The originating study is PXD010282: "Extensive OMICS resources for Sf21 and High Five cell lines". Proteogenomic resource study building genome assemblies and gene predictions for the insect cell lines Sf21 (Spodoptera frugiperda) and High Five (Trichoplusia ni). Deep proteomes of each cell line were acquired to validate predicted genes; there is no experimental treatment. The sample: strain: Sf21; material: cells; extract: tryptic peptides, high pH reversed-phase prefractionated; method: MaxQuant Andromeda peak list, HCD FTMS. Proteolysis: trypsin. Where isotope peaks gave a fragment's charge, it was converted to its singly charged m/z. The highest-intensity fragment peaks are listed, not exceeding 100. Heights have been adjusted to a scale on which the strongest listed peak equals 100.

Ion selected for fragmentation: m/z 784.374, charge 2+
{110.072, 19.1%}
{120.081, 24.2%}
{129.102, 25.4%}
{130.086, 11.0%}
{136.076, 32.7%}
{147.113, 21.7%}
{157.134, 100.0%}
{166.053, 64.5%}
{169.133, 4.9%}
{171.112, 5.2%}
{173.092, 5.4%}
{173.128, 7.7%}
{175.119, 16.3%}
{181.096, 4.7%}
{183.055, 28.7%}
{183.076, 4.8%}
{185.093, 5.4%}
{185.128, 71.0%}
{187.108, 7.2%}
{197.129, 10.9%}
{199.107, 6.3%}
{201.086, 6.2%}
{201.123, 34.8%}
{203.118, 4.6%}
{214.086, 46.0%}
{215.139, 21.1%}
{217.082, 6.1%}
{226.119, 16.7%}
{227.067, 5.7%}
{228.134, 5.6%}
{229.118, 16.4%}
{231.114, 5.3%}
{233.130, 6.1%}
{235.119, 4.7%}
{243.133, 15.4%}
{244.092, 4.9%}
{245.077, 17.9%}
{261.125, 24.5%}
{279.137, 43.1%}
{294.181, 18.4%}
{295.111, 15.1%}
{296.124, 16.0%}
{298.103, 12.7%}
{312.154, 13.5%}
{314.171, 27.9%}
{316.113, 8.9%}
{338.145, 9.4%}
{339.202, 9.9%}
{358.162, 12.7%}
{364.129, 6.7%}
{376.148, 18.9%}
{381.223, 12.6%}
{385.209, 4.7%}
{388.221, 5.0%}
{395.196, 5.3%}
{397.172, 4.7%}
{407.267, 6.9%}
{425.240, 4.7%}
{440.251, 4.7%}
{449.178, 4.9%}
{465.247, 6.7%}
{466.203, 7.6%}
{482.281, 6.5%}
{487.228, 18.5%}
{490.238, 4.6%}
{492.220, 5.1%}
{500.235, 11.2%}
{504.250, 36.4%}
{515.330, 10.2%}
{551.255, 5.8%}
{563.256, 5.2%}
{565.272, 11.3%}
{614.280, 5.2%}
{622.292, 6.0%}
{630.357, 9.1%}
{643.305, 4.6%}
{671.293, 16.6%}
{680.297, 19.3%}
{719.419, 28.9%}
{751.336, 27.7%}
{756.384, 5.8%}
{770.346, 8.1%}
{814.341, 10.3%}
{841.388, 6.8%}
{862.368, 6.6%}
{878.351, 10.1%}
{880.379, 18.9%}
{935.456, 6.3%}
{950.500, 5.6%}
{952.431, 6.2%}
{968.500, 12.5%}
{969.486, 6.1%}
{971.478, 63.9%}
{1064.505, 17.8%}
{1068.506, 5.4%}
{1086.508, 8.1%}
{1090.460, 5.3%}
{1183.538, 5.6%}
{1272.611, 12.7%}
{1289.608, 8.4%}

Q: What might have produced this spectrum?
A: ALEADVQAHEPQLM[Oxidation], 99%

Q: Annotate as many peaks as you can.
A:
mz,ion
166.053,y(1)
279.137,y(2)
504.250,y(4)
770.346,y(6)
841.388,y(7)
1068.506,y(9)
1183.538,y(10)
185.128,b(2)
314.171,b(3)
385.209,b(4)
500.235,b(5)
935.456,b(9)
1064.505,b(10)
1289.608,b(12)
215.139,y(2)-CH4SO
261.125,y(2)-H2O
440.251,y(4)-CH4SO
487.228,y(4)-NH3
952.431,y(8)-NH3
157.134,a(2)
298.103,int EAD-H2O
316.113,int EAD
338.145,int AHE
339.202,int PQL
466.203,int QAHE
492.220,int HEPQ
110.072,imm(H)